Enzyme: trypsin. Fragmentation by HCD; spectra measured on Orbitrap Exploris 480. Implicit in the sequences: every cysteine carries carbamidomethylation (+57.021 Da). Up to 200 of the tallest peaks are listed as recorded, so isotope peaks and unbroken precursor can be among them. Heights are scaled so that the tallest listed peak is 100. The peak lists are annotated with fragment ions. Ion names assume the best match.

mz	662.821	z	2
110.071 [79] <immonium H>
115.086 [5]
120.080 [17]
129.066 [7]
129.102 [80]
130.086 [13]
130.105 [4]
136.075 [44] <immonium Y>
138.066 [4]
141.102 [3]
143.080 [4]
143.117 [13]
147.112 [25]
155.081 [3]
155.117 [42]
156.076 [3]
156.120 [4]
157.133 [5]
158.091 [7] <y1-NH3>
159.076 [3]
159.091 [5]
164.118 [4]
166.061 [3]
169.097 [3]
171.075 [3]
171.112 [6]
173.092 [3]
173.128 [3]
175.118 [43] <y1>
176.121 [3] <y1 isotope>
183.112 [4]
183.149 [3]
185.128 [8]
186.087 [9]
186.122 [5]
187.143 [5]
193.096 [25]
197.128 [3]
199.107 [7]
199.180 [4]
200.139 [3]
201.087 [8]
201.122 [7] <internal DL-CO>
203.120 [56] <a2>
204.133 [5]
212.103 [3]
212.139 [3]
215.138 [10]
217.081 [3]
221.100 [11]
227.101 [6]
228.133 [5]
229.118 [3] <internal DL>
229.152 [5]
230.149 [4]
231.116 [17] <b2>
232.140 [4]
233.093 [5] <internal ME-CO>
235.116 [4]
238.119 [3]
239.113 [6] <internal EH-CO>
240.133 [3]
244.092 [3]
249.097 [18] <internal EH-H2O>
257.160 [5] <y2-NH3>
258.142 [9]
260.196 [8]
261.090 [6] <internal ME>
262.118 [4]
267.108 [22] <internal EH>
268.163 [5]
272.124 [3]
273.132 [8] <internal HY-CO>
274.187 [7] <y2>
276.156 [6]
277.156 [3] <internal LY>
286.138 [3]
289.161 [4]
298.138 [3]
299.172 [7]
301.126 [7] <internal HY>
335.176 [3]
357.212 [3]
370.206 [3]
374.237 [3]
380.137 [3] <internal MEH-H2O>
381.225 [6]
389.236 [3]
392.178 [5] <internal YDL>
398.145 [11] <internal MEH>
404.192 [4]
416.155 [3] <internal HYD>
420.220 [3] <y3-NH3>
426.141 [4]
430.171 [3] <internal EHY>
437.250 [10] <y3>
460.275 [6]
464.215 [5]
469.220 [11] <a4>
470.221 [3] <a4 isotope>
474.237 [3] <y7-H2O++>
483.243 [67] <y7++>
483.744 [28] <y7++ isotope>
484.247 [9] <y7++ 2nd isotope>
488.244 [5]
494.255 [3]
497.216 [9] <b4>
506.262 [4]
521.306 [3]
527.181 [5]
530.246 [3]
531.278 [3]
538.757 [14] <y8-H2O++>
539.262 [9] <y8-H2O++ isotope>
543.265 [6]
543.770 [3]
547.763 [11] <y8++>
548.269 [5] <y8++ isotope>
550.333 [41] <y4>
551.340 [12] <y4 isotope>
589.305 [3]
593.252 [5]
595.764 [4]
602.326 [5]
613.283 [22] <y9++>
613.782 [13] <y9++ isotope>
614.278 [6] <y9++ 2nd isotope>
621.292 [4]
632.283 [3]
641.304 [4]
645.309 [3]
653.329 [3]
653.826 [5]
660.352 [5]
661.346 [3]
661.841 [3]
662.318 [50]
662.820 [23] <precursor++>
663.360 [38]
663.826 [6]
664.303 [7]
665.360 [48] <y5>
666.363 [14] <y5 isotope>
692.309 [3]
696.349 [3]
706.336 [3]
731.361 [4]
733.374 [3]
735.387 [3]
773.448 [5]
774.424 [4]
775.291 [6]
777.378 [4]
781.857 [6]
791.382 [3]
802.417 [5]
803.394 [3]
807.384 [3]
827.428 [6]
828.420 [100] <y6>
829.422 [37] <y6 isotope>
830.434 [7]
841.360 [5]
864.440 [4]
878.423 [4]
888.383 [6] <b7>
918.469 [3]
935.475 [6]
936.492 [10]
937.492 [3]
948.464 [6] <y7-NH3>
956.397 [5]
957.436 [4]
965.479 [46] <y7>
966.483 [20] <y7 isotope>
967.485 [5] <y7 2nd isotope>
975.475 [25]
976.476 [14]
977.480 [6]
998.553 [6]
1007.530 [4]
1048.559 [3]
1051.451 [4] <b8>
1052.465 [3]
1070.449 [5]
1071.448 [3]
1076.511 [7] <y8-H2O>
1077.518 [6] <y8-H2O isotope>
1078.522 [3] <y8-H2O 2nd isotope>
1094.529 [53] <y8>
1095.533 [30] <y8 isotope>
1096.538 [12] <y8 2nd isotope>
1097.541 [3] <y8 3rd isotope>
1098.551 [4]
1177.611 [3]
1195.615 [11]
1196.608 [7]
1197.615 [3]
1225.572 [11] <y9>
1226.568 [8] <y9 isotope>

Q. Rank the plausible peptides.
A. VMEHYDLYVR
Confidence in the match: almost certain
Lower-ranked matches: -

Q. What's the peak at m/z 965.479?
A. You are looking at y7 at m/z 965.479, which corresponds to the last 7 residues (HYDLYVR), charge 1+.

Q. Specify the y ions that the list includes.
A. y1, y2, y3, y4, y5, y6, y7, y8 and y9.

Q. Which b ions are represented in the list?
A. b2, b4, b7 and b8.